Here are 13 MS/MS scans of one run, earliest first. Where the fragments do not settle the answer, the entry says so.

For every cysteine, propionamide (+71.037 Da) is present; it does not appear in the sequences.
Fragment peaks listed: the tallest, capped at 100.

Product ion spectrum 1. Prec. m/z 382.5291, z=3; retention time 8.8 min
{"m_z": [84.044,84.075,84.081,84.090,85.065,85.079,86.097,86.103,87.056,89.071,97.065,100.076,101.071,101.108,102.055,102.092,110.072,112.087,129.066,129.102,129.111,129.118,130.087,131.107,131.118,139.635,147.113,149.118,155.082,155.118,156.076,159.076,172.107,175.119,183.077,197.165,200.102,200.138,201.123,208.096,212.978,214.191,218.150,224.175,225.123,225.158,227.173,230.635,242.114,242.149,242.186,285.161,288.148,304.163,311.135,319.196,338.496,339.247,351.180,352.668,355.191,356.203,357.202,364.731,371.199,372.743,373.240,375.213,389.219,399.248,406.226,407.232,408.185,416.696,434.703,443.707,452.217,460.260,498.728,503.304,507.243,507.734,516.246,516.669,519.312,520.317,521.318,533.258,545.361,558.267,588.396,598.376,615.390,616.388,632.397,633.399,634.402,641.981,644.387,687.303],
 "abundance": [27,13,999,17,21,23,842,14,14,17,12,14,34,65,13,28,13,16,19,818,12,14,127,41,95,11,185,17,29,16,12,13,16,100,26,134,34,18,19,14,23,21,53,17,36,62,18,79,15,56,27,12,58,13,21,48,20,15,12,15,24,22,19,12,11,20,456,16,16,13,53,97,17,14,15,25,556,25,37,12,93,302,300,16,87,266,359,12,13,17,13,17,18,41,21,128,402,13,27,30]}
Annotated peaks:
- 175.119: y1
- 304.163: y2
- 460.260: y3
- 230.635: y3 2+
- 288.148: y4 2+
- 352.668: y5 2+
- 416.696: y6 2+
- 452.217: y7 2+
- 516.246: y8 2+
- 242.149: b2
- 558.267: y4-NH3
- 687.303: y5-NH3
- 408.185: y6-NH3 2+
- 443.707: y7-NH3 2+
- 507.243: y8-H2O 2+
- 507.734: y8-NH3 2+
- 225.123: b2-NH3
- 84.044: immonium E-H2O
- 86.097: immonium L/I
- 101.071: immonium Q
- 102.055: immonium E
- 112.087: immonium R-NH3
Top candidate: IQAQEDRER selected as M+1 (confidence 0.99)
Explained intensity: 33%
Protein match: Mitochondria-associated granulocyte macrophage CSF-signaling molecule (PAM16, F2Z4I9)

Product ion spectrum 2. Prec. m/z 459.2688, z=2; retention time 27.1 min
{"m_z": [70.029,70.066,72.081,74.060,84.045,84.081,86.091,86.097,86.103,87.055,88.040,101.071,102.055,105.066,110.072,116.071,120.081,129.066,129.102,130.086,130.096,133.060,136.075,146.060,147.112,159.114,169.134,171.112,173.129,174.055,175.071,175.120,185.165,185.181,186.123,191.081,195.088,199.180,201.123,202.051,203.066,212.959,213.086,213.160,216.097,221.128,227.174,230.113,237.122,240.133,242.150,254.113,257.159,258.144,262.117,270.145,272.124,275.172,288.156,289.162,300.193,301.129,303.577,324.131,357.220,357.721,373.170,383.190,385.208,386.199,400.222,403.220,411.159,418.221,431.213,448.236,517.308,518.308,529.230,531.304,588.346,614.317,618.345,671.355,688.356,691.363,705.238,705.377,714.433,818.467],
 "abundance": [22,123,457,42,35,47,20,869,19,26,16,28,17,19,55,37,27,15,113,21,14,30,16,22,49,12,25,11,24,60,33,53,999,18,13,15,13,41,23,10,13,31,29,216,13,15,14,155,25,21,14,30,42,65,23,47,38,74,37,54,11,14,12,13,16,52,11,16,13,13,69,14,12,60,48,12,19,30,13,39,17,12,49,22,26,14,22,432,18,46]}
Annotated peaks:
- 147.112: y1
- 275.172: y2
- 531.304: y4
- 618.345: y5
- 705.377: y6
- 818.467: y7
- 213.160: b2
- 300.193: b3
- 129.102: y1-H2O
- 130.086: y1-NH3
- 258.144: y2-NH3
- 400.222: y3-H2O
- 257.159: y4-H2O 2+
- 688.356: y6-NH3
- 185.165: a2
- 173.129: internal IS-CO
- 175.071: internal SS
- 201.123: internal IS
- 254.113: internal E(+14.02)Q-H2O
- 270.145: internal ISS-H2O
- 272.124: internal E(+14.02)Q
- 288.156: internal ISS
- 385.208: internal IE(+14.02)Q
- 431.213: internal SSIE(+14.02)
- 72.081: immonium V
- 84.045: immonium Q-NH3
- 84.081: immonium K-NH3
- 86.097: immonium L/I
- 101.071: immonium Q
Top candidate: VISSIE(+14.02)QK (confidence 0.90)
Error: +0.1 ppm
Explained intensity: 71%

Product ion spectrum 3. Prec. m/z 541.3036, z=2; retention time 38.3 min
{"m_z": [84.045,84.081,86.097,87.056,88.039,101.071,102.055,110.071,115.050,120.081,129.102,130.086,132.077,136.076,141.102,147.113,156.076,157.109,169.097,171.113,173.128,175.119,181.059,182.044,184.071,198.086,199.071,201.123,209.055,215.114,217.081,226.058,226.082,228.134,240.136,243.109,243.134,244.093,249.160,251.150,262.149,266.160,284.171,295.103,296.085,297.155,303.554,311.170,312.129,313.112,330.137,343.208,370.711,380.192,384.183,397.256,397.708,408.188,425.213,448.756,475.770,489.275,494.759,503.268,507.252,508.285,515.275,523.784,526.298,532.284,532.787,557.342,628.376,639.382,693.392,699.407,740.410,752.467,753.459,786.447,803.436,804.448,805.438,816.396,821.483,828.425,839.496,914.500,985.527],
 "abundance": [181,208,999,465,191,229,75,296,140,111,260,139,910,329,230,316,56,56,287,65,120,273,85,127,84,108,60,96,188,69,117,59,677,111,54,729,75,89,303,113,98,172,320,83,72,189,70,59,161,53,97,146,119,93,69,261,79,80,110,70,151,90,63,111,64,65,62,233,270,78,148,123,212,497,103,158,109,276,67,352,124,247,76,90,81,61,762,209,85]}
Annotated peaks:
- 147.113: y1
- 284.171: y2
- 397.256: y3
- 526.298: y4
- 639.382: y5
- 752.467: y6
- 839.496: y7
- 243.109: b2
- 330.137: b3
- 129.102: y1-H2O
- 130.086: y1-NH3
- 266.160: y2-H2O
- 508.285: y4-H2O
- 821.483: y7-H2O
- 475.770: y8-NH3 2+
- 226.082: b2-NH3
- 312.129: b3-H2O
- 313.112: b3-NH3
- 425.213: b4-H2O
- 87.056: a1
- 215.114: a2
- 532.787: precursor-NH3 2+
- 173.128: internal SL-CO
- 201.123: internal SL
- 243.134: internal LE
- 251.150: internal LH
- 380.192: internal ELH
- 84.045: immonium E-H2O
- 84.081: immonium K-NH3
- 86.097: immonium L/I
- 101.071: immonium Q
- 102.055: immonium E
- 110.071: immonium H
Top candidate: NQSLLELHK (confidence 0.99)
Error: -0.1 ppm
Explained intensity: 52%

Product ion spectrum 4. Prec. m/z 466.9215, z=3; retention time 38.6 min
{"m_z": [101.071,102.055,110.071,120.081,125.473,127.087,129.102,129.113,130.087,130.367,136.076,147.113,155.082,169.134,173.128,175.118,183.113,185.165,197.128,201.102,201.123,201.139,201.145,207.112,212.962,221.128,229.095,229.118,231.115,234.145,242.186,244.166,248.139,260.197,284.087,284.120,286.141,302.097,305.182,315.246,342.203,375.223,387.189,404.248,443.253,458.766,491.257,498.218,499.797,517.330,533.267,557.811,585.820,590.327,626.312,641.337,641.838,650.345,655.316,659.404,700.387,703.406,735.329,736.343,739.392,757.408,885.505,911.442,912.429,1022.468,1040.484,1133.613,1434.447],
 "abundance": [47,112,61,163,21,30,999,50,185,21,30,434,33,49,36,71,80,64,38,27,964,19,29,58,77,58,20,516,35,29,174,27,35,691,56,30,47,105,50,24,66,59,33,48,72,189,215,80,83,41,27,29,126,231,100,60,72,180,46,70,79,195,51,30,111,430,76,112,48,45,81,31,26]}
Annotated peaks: nothing assigned
Top candidate: no reliable match

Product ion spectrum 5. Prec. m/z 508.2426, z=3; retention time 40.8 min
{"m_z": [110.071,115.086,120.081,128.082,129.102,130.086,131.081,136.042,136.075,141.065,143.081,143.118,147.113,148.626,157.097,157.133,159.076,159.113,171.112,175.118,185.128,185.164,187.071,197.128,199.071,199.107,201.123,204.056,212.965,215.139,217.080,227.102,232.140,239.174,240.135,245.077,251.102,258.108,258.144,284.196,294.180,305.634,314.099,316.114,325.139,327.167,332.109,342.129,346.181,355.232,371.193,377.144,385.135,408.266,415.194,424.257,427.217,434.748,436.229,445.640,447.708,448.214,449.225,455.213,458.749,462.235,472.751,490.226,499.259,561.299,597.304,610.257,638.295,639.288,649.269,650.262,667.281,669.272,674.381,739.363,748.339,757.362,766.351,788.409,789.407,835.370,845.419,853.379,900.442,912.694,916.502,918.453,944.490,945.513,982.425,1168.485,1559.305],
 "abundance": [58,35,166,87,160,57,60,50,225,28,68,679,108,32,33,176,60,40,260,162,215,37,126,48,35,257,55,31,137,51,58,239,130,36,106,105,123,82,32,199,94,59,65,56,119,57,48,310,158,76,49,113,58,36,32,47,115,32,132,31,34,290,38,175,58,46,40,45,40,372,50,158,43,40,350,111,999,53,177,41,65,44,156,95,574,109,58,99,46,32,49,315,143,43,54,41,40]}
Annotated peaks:
- 175.118: y1
- 346.181: y3
- 610.257: y5
- 305.634: y5 2+
- 667.281: y6
- 766.351: y7
- 853.379: y8
- 982.425: y9
- 1168.485: y11
- 171.112: b2
- 284.196: b3
- 355.232: b4
- 757.362: b8
- 649.269: y6-H2O
- 650.262: y6-NH3
- 325.139: y6-H2O 2+
- 748.339: y7-H2O
- 835.370: y8-H2O
- 739.363: b8-H2O
- 143.118: a2
- 240.135: internal VGT-H2O
- 258.108: internal AAD
- 258.144: internal VGT
- 314.099: internal DES-H2O
- 316.114: internal ADE
- 332.109: internal DES
- 371.193: internal LAAD
Top candidate: GILAADESVGTM(+31.99)GNR (confidence 0.90)
Error: -2.2 ppm
Explained intensity: 38%
Protein match: Fructose-bisphosphate aldolase B (ALDOB, Q3T0S5)

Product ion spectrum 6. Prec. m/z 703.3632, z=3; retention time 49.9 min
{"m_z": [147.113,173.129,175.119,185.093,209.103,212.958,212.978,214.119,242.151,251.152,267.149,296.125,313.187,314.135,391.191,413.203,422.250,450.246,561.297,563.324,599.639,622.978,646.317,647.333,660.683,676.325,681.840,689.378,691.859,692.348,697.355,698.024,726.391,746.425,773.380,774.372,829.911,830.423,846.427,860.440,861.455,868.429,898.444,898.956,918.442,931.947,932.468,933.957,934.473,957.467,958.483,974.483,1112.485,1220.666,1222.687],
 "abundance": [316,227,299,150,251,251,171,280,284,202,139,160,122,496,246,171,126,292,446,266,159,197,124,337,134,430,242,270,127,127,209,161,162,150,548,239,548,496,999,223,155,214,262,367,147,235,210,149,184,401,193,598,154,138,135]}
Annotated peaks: nothing assigned
Top candidate: no peptide assigned

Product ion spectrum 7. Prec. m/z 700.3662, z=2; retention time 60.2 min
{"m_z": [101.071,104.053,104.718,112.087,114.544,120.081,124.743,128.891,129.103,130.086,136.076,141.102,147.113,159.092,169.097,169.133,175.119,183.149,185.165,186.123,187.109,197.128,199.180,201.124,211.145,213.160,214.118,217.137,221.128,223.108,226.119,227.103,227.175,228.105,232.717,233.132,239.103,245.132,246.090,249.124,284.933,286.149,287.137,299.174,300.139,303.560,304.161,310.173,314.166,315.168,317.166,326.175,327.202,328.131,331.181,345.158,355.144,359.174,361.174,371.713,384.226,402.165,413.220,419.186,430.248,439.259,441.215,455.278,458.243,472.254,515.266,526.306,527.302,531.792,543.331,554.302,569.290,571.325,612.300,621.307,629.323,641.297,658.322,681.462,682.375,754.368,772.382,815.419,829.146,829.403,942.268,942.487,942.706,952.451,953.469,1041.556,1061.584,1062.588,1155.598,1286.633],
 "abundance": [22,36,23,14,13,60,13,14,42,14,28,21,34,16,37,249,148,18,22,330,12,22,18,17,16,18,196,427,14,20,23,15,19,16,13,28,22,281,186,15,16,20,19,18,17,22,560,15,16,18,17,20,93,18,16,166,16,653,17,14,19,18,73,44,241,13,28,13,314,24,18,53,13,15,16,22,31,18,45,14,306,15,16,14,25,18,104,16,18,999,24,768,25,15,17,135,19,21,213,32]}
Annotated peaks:
- 175.119: y1
- 304.161: y2
- 419.186: y3
- 629.323: y5
- 772.382: y6
- 829.403: y7
- 942.487: y8
- 1041.556: y9
- 1155.598: y10
- 1286.633: y11
- 245.132: b2
- 359.174: b3
- 458.243: b4
- 571.325: b5
- 286.149: y2-H2O
- 287.137: y2-NH3
- 402.165: y3-NH3
- 612.300: y5-NH3
- 441.215: b4-NH3
- 554.302: b5-NH3
- 217.137: a2
- 331.181: a3
- 430.248: a4
- 543.331: a5
- 183.149: internal PI-CO
- 185.165: internal VI-CO
- 186.123: internal NV-CO
- 211.145: internal PI
- 213.160: internal VI
- 214.118: internal NV
- 246.090: internal MN
- 327.202: internal NVI
- 345.158: internal MNV
- 384.226: internal NVIG
- 104.053: immonium M
- 112.087: immonium R-NH3
Top candidate: IMNVIGE(+14.02)PIDER (confidence 0.90)
Error: +0.1 ppm
Explained intensity: 81%
Protein match: ATP synthase F(1) complex catalytic subunit beta, mitochondrial (ATP5F1B, P00829)

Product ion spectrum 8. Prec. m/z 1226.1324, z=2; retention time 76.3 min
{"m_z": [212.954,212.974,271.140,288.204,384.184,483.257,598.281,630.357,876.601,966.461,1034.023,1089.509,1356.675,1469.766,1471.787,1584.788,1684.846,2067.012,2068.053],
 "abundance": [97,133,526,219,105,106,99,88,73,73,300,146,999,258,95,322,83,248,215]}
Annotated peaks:
- 288.204: y2
- 630.357: y5
- 1089.509: y9
- 1356.675: y12
- 1469.766: y13
- 1584.788: y14
- 1034.023: y19 2+
- 271.140: b3
- 483.257: internal PGTQV
- 598.281: internal PGTQVD
Top candidate: GVNLPGTQVDLPGLSEQDVQDLR selected as M+1 (confidence 0.90)
Explained intensity: 73%
Protein match: Pyruvate kinase (PKLR, A0AAA9SCU3)

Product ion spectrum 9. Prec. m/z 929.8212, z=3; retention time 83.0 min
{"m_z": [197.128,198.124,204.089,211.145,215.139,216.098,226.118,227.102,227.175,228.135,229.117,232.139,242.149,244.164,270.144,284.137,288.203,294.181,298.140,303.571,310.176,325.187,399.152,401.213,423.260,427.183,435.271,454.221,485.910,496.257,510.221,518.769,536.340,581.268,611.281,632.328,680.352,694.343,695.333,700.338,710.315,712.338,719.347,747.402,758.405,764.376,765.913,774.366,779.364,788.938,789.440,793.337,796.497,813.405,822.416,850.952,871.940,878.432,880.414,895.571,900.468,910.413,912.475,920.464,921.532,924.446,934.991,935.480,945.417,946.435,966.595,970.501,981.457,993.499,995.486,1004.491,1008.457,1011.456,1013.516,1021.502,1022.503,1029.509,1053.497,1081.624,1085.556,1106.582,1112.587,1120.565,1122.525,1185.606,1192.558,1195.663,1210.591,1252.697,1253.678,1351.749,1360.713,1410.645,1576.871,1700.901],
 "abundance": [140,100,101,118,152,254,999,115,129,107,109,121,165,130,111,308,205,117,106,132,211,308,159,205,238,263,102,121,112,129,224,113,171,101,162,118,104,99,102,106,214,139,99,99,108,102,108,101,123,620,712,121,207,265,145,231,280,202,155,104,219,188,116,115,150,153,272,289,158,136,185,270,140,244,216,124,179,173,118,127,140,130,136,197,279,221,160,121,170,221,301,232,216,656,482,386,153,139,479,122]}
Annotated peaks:
- 310.176: y2
- 423.260: y3
- 536.340: y4
- 796.497: y6
- 895.571: y7
- 966.595: y8
- 1081.624: y9
- 1195.663: y10
- 1252.697: y11
- 1351.749: y12
- 1576.871: y14
- 788.938: y14 2+
- 216.098: b2
- 1210.591: b11
- 1008.457: b9-H2O
- 1122.525: b10-NH3
- 1192.558: b11-H2O
- 298.140: internal PEA
- 325.187: internal PQV
- 427.183: internal PEAE
- 581.268: internal PWPEA
- 611.281: internal PQVGND
- 710.315: internal PWPEAE
- 789.440: y14 2+ iso1
Top candidate: NTPWPEAETIAPQVGNDAVFLILYK selected as M+1 (confidence 0.99)
Explained intensity: 34%
Protein match: Eukaryotic translation initiation factor 3 subunit L (EIF3L, Q3ZCK1)

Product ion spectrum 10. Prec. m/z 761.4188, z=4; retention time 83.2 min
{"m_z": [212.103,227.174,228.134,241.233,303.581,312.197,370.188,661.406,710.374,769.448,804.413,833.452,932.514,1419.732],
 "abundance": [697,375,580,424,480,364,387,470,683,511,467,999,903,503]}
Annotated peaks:
- 661.406: y5
- 833.452: y7
- 932.514: y8
- 1419.732: y12
- 710.374: y12 2+
- 227.174: b2
- 212.103: internal NP
- 228.134: internal LN
Top candidate: LLGVETLVVTNAAGGLNPNFEVGDIM(+15.99)LIR selected as M+1 (confidence 0.55); or none of these (confidence 0.45)

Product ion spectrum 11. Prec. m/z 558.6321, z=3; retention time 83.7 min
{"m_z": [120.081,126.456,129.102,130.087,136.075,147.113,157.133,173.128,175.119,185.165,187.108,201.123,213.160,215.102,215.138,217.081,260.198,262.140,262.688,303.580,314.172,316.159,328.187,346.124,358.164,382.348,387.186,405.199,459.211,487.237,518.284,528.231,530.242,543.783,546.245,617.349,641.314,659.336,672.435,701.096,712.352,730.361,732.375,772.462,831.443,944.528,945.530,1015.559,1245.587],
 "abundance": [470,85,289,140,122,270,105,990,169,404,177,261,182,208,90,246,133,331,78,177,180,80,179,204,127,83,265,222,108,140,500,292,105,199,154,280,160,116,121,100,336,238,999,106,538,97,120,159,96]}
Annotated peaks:
- 147.113: y1
- 262.140: y2
- 405.199: y3
- 518.284: y4
- 617.349: y5
- 732.375: y6
- 831.443: y7
- 944.528: y8
- 1015.559: y9
- 201.123: b2
- 546.245: b5
- 659.336: b6
- 730.361: b7
- 129.102: y1-H2O
- 130.087: y1-NH3
- 387.186: y3-H2O
- 528.231: b5-H2O
- 641.314: b6-H2O
- 712.352: b7-H2O
- 173.128: a2
- 185.165: internal LV-CO
- 187.108: internal VD-CO
- 213.160: internal LV
- 215.102: internal VD
- 215.138: internal LT
- 217.081: internal TD
- 314.172: internal ELA
- 328.187: internal LVD
- 346.124: internal TDE
- 459.211: internal LTDE
Top candidate: SLTDELALVDVLE(+14.02)DK (confidence 0.90)
Error: -1.6 ppm
Explained intensity: 77%

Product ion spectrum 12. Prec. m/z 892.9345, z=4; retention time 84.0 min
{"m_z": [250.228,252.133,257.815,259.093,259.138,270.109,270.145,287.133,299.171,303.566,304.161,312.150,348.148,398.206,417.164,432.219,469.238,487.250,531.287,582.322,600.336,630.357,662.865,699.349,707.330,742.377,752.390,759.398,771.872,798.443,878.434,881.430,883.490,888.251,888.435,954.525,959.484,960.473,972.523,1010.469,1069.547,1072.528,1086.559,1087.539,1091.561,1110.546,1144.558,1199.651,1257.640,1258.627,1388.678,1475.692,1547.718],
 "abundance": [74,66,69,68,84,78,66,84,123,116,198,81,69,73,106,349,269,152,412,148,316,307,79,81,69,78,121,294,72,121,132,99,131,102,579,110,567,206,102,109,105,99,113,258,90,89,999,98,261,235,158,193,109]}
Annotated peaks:
- 304.161: y2
- 432.219: y3
- 531.287: y4
- 630.357: y5
- 759.398: y6
- 888.435: y7
- 959.484: y8
- 1087.539: y9
- 1144.558: y10
- 1257.640: y11
- 1388.678: y12
- 1475.692: y13
- 287.133: b4
- 487.250: b6
- 600.336: b7
- 972.523: b11
- 1086.559: b12
- 1199.651: b13
- 742.377: y6-NH3
- 469.238: b6-H2O
- 582.322: b7-H2O
- 883.490: b10-H2O
- 954.525: b11-H2O
- 1069.547: b12-NH3
- 259.138: a4
- 259.093: internal EE
- 299.171: internal LAN
Top candidate: ASGATVLSTLANLEGEETFEASMLGQAEEVVQER selected as M+2 (confidence 0.98)
Explained intensity: 71%
Protein match: T-complex protein 1 subunit alpha (TCP1, Q32L40)

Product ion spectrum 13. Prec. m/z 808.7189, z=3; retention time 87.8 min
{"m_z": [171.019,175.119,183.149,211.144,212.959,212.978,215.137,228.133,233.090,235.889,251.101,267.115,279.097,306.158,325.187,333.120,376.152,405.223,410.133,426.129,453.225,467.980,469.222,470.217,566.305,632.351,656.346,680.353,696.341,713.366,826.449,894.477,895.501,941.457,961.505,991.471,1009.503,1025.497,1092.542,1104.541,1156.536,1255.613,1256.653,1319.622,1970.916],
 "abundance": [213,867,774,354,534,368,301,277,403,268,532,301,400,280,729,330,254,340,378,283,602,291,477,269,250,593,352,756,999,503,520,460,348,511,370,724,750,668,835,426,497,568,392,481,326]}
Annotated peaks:
- 175.119: y1
- 306.158: y2
- 453.225: y3
- 566.305: y4
- 680.353: y5
- 894.477: y7
- 1009.503: y8
- 1156.536: y9
- 1319.622: y10
- 279.097: b2
- 376.152: b3
- 991.471: b9
- 1104.541: b10
- 1970.916: b17
- 1092.542: y9-CH4SO
- 1255.613: y10-CH4SO
- 251.101: a2
- 325.187: internal PIN
- 333.120: internal NSM
- 426.129: internal YM(+15.99)D
- 656.346: internal PINSML
Top candidate: YDPINSMLGIYM(+15.99)DTLNIFMR selected as M+1 (confidence 0.98)
Explained intensity: 51%
Protein match: Growth hormone inducible transmembrane protein (GHITM, Q3SZK3)

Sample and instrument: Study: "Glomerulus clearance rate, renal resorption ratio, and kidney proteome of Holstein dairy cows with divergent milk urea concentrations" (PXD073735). Sampled organism(s): Bos taurus. Kidney cortex and medulla powder was lysed, separated by SDS-PAGE, and each lane cut into 10 slices for in-gel trypsin digestion. Peptides were run on EASY-nLC 1200 C18 nanoLC with a Q Exactive HF Orbitrap; slice data merged per animal. Proteins were subjected to digestion with trypsin. Run on Q Exactive HF.